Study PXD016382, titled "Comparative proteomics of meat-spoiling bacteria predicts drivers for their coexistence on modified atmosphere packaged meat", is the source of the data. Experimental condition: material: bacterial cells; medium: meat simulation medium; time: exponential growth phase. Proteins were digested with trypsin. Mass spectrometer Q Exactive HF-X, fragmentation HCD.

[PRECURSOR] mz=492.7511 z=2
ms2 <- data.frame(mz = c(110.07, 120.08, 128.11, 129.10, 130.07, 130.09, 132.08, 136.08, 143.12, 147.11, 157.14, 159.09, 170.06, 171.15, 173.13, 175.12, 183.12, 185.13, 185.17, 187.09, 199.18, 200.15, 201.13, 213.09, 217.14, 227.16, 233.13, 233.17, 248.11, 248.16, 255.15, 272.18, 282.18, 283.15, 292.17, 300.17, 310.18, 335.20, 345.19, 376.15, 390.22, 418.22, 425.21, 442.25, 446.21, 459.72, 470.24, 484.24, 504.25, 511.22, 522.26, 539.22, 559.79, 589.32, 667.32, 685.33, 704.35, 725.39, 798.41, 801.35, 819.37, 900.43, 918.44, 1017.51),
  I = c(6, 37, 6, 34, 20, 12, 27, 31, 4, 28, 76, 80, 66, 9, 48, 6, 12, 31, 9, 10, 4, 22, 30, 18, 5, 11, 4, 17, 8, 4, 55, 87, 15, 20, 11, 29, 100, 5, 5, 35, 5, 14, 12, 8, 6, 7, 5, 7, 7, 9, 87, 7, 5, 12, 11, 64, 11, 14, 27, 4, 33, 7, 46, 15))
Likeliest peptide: WLYPDYK (prob. 0.99)
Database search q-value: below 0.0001
Peak assignments: 129.10 = y1-18, 130.09 = y1-17, 136.08 = imm. Y, 147.11 = y1, 159.09 = imm. W, 272.18 = a2, 292.17 = y2-18, 300.17 = b2, 310.18 = y2, 376.15 = int(YPD), 425.21 = y3, 484.24 = p-17^2, 504.25 = y4-18, 522.26 = y4, 539.22 = int(YPDY), 667.32 = y5-18, 685.33 = y5, 798.41 = y6